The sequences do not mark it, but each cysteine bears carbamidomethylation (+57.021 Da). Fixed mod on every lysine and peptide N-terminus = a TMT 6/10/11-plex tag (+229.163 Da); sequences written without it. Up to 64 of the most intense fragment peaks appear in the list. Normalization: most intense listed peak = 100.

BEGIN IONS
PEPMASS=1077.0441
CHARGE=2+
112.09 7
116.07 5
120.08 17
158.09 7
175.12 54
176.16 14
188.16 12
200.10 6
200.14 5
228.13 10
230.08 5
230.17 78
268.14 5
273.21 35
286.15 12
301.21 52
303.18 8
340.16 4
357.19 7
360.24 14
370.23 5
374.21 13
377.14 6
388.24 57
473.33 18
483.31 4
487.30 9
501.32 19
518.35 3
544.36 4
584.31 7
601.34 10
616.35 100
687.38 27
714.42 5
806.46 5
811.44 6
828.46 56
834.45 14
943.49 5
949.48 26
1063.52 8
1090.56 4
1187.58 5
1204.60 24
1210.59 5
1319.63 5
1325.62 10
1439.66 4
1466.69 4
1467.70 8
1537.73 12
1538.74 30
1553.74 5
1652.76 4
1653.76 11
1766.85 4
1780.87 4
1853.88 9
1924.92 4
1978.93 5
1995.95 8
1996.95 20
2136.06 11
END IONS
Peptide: ASIDAFDNFDNINLAQR - confident, 99%
Mods: only the fixed ones; Calculated monoisotopic mass: 2152.0752 Da; Share of listed intensity explained: 83%; Bond coverage: 16 of 16; From protein: Clathrin heavy chain (NEMVEDRAFT_v1g163153, A7RVC0); Measured neutral mass: 2152.074 Da; Stretches of unproven order: none
Annotation: R-NH3 immonium 112.09, F immonium 120.08, y1-NH3 158.09, y1 175.12, int AQ 200.10, int NI-CO 200.14, int NI 228.13, int DN 230.08, tag ion 230.17, a1 273.21, y2-NH3 286.15, b1 301.21, y2 303.18, y3-NH3 357.19, a2 360.24, b2-H2O 370.23, y3 374.21, int FDN 377.14, b2 388.24, a3 473.33, b3-H2O 483.31, y4 487.30, b3 501.32, y5-NH3 584.31, y5 601.34, b4 616.35, b5 687.38, y6 714.42, a6 806.46, y7-NH3 811.44, y7 828.46, b6 834.45, y8 943.49, b7 949.48, b8 1063.52, y9 1090.56, y10-NH3 1187.58, y10 1204.60, b9 1210.59, y11 1319.63, b10 1325.62, b11 1439.66, y12 1466.69, y13 1537.73, y14 1652.76

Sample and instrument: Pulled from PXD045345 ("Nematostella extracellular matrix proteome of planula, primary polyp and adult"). organism=Nematostella vectensis. The proteins underwent trypsin digestion. Acquisition instrument: Q Exactive.